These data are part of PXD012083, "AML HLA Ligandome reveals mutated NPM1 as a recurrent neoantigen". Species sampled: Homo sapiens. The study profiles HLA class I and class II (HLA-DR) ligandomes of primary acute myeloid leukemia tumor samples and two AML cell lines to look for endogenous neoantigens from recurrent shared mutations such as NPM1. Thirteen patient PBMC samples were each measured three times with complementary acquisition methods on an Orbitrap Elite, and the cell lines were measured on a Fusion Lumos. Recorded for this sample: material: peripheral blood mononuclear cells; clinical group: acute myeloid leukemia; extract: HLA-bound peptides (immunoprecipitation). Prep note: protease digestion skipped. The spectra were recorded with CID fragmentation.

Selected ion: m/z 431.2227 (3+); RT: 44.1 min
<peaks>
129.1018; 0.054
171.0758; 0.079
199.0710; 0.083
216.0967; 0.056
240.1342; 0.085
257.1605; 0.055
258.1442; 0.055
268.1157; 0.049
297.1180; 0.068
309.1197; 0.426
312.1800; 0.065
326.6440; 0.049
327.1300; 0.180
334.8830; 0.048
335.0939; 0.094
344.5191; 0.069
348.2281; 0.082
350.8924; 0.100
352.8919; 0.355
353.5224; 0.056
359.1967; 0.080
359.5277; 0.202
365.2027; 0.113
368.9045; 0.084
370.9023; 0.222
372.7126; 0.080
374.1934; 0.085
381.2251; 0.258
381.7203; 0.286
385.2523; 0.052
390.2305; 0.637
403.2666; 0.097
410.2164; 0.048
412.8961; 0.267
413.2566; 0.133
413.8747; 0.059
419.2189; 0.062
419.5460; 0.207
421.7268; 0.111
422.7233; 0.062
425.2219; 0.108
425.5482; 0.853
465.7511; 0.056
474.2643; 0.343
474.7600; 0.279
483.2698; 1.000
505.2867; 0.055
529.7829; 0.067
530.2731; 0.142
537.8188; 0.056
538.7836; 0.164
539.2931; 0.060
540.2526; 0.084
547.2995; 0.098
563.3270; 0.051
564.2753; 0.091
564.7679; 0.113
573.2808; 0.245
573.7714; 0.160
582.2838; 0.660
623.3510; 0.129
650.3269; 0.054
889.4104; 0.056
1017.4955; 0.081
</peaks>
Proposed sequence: (pyro)-QSQWRGYKQK (near certain, 99%)
Mods: cyclisation to pyroglutamate on the N-terminus | Bond coverage: 7 of 9 | From protein: Ras GTPase-activating-like protein IQGAP1 (IQGAP1, P46940) | Protein positions: 783-792 | Protein's organism: Homo sapiens | Observed mass: 1290.646 Da | Order not fixed by the main ion series: Q1-S2, G6-Y7
Marked peaks:
<peaks>
129.1018; 0.054 = y1-H2O
171.0758; 0.079 = a2
199.0710; 0.083 = b2
216.0967; 0.056 = internal SQ
240.1342; 0.085 = ?
257.1605; 0.055 = y2-H2O
258.1442; 0.055 = y2-NH3
268.1157; 0.049 = ?
297.1180; 0.068 = ?
309.1197; 0.426 = b3-H2O
312.1800; 0.065 = y5(2+)
326.6440; 0.049 = b5-NH3(2+)
327.1300; 0.180 = b3
334.8830; 0.048 = ?
335.0939; 0.094 = ?
344.5191; 0.069 = ?
348.2281; 0.082 = ?
350.8924; 0.100 = ?
352.8919; 0.355 = ?
353.5224; 0.056 = ?
359.1967; 0.080 = ?
359.5277; 0.202 = ?
365.2027; 0.113 = y8(3+)
368.9045; 0.084 = ?
370.9023; 0.222 = ?
372.7126; 0.080 = ?
374.1934; 0.085 = ?
381.2251; 0.258 = ?
381.7203; 0.286 = y6-NH3(2+)
385.2523; 0.052 = ?
390.2305; 0.637 = y6(2+)
403.2666; 0.097 = y3
410.2164; 0.048 = ?
412.8961; 0.267 = ?
413.2566; 0.133 = ?
413.8747; 0.059 = ?
419.2189; 0.062 = ?
419.5460; 0.207 = ?
421.7268; 0.111 = ?
422.7233; 0.062 = ?
425.2219; 0.108 = parent-H2O(3+)
425.5482; 0.853 = parent-NH3(3+)
465.7511; 0.056 = ?
474.2643; 0.343 = ?
474.7600; 0.279 = y7-NH3(2+)
483.2698; 1.000 = y7(2+)
505.2867; 0.055 = internal RGYK
529.7829; 0.067 = ?
530.2731; 0.142 = ?
537.8188; 0.056 = ?
538.7836; 0.164 = y8-NH3(2+)
539.2931; 0.060 = ?
540.2526; 0.084 = ?
547.2995; 0.098 = y8(2+)
563.3270; 0.051 = ?
564.2753; 0.091 = b9-H2O(2+)
564.7679; 0.113 = b9-NH3(2+)
573.2808; 0.245 = b9(2+)
573.7714; 0.160 = ?
582.2838; 0.660 = ?
623.3510; 0.129 = y5
650.3269; 0.054 = ?
889.4104; 0.056 = ?
1017.4955; 0.081 = b8
</peaks>